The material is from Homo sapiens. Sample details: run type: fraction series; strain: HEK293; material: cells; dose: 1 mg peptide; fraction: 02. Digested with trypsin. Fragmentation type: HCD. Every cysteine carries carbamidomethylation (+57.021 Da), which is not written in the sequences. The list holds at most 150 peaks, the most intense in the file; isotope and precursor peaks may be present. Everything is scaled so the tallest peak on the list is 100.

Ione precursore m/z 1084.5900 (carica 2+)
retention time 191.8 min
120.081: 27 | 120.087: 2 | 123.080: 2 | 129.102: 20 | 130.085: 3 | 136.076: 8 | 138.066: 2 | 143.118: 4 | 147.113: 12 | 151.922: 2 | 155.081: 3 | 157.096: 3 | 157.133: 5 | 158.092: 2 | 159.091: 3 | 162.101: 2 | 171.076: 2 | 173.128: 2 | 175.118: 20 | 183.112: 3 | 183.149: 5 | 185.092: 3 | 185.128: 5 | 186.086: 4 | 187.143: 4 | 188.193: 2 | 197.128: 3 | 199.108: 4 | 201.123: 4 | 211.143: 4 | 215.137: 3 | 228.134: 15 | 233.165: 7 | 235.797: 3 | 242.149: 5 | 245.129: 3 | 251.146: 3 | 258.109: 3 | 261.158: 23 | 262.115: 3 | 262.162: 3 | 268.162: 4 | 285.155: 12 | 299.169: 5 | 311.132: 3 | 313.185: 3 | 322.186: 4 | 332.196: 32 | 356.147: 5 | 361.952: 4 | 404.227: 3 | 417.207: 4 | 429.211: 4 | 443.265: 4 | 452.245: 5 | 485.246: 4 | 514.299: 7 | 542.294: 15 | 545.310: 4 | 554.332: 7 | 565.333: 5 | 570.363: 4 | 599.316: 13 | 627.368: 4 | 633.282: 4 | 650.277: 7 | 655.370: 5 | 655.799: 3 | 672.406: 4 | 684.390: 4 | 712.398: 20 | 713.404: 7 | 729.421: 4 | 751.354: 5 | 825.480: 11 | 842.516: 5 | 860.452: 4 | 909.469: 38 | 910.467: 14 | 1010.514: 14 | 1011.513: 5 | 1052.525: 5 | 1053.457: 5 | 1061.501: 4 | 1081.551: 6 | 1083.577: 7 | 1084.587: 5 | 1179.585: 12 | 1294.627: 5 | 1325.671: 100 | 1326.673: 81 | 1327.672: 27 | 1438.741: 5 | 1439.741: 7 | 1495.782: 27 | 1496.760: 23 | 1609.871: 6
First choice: LFALNLGLPFATPEEFFLK with an M+1 precursor, probability 90%
Theoretical neutral mass: 2166.1765 Da | Explained intensity: 69% | Bonds covered: 10 of 18 | Protein match: Bifunctional polynucleotide phosphatase/kinase (PNKP, Q96T60) | Species: Homo sapiens | Residues whose order the peaks leave open: L1-F2, L4-L6, P9-F10, P13-E15, F16-L18
Marked peaks: 120.08 immonium F, 129.10 y1-H2O+, 130.09 y1-NH3+, 147.11 y1+, 157.13 internal AL-CO, 183.15 internal LP-CO, 185.13 internal AL, 199.11 internal TP, 211.14 internal LP, 228.13 internal LN, 233.17 a2+, 245.13 internal PF, 261.16 b2+, 262.16 b2+ 13C, 285.16 internal NLG, 299.17 internal ALN, 332.20 b3+, 356.15 internal PEE, 542.29 b5-NH3+, 554.33 y4+, 650.28 internal PEEFF, 655.37 b6-NH3+, 672.41 b6+, 712.40 b7-NH3+, 713.40 b7-NH3+ 13C, 729.42 b7+, 825.48 b8-NH3+, 842.52 b8+, 909.47 y7+, 910.47 y7+ 13C, 1010.51 y8+, 1011.51 y8+ 13C, 1081.55 y9+, 1325.67 y11+, 1326.67 y11+ 13C, 1327.67 y11+ 13C2, 1438.74 y12+, 1439.74 y12+ 13C, 1495.78 y13+